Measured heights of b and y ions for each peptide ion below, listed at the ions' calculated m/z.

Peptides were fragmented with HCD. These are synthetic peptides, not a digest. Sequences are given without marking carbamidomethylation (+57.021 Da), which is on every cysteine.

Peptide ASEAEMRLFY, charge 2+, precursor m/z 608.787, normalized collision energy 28
BEGIN PEAKS
929.455 = 100 y_7
858.418 = 81 y_6
729.375 = 65 y_5
182.081 = 61 y_1
888.424 = 54 b_8
1035.493 = 43 b_9
1058.498 = 40 y_8
329.150 = 37 y_2
159.076 = 33 b_2
288.119 = 31 b_3
598.335 = 26 y_4
775.340 = 23 b_7
359.156 = 16 b_4
388.174 = 15 b_7^2
444.716 = 11 b_8^2
488.199 = 8 b_5
1145.530 = 8 y_9
573.268 = 4 y_9^2
518.250 = 3 b_9^2
529.752 = 3 y_8^2
442.234 = 2 y_3
465.231 = 2 y_7^2
END PEAKS

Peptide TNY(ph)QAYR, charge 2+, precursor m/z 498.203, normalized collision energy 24
BEGIN PEAKS
780.308 = 100 y_5
216.098 = 48 b_2
447.679 = 47 y_6^2
409.219 = 42 y_3
537.278 = 42 y_4
338.182 = 33 y_2
459.128 = 25 b_3
175.119 = 23 y_1
894.351 = 18 y_6
587.186 = 7 b_4
658.223 = 6 b_5
390.657 = 2 y_5^2
821.287 = 2 b_6
END PEAKS

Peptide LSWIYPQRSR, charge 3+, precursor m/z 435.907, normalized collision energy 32
BEGIN PEAKS
596.815 = 100 y_9^2
553.299 = 78 y_8^2
460.259 = 55 y_7^2
403.717 = 42 y_6^2
322.185 = 24 y_5^2
643.363 = 18 y_5
201.123 = 10 b_2
806.427 = 8 y_6
175.119 = 7 y_1
387.203 = 7 b_3
919.511 = 3 y_7
262.151 = 2 y_2
546.311 = 1 y_4
END PEAKS

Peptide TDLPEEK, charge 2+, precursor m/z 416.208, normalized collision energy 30
BEGIN PEAKS
502.251 = 100 y_4
217.082 = 52 b_2
615.335 = 41 y_5
147.113 = 34 y_1
276.155 = 29 y_2
730.362 = 21 y_6
405.198 = 7 y_3
251.629 = 3 y_4^2
308.171 = 3 y_5^2
END PEAKS

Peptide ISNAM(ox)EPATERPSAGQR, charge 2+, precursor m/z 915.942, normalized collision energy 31
BEGIN PEAKS
585.305 = 100 y_11^2
615.321 = 35 y_6
175.119 = 23 y_1
771.422 = 19 y_7
1169.602 = 9 y_11
649.826 = 8 y_12^2
1216.563 = 7 b_11
662.281 = 6 b_6
315.166 = 5 b_3
1656.765 = 5 b_16
431.236 = 4 y_4
501.260 = 4 y_9^2
533.239 = 4 b_5
815.884 = 4 y_15^2
360.199 = 3 y_3
758.862 = 3 y_14^2
900.465 = 3 y_8
END PEAKS

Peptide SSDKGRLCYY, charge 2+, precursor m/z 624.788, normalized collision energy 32
BEGIN PEAKS
831.382 = 100 y_6
959.477 = 35 y_7
480.242 = 32 y_7^2
452.719 = 28 b_8^2
1074.504 = 28 y_8
182.081 = 26 y_1
345.145 = 24 y_2
581.271 = 24 y_9^2
537.755 = 21 y_8^2
175.071 = 20 b_2
534.251 = 19 b_9^2
631.316 = 15 b_6
904.431 = 13 b_8
744.400 = 8 b_7
774.360 = 6 y_5
1067.494 = 6 b_9
505.175 = 4 y_3
290.098 = 3 b_3
316.162 = 3 b_6^2
1161.536 = 3 y_9
372.704 = 2 b_7^2
END PEAKS